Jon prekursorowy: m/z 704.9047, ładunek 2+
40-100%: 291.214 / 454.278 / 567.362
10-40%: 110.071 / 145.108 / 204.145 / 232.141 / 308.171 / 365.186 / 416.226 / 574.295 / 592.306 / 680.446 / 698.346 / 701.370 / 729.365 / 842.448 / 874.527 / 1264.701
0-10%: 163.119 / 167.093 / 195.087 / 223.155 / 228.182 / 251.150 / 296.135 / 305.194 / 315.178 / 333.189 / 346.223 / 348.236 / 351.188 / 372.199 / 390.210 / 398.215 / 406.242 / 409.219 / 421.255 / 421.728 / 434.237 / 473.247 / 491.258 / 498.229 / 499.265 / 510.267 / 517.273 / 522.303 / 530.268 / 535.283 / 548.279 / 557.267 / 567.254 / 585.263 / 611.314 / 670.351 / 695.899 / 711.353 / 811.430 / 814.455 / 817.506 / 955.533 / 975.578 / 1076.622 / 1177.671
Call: [+144.1021]-STTTGHLIYK[+144.1021]
How sure: 99%
Monoisotopic mass: 1407.7965 Da | Error: -1.2 ppm | Explained intensity: 81% | Bond coverage: 9 of 9 | Order taken from the database: none
Ion assignments: {"291.214": "y1", "454.278": "y2", "567.362": "y3", "680.446": "y4", "817.506": "y5", "874.527": "y6", "975.578": "y7", "1076.622": "y8", "1177.671": "y9", "232.141": "b1", "333.189": "b2", "434.237": "b3", "535.283": "b4", "592.306": "b5", "729.365": "b6", "365.186": "b6²⁺", "842.448": "b7", "421.728": "b7²⁺", "955.533": "b8", "315.178": "b2-H2O", "416.226": "b3-H2O", "517.273": "b4-H2O", "574.295": "b5-H2O", "711.353": "b6-H2O", "204.145": "a1", "305.194": "a2", "406.242": "a3", "701.370": "a6", "814.455": "a7", "695.899": "precursor-H2O²⁺", "167.093": "internal GH-CO", "195.087": "internal GH", "223.155": "internal HL-CO", "251.150": "internal HL", "296.135": "internal TGH", "308.171": "internal GHL", "409.219": "internal TGHL", "421.255": "internal GHLI", "110.071": "imm(H)", "145.108": "intact tag"}

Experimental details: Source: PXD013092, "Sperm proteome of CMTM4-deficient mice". The material is from Mus musculus. The sample: material: sperm; itraq mix: Cmtm4 knockout and wild type. The digesting enzyme was trypsin. The mass spectrometer was Q Exactive.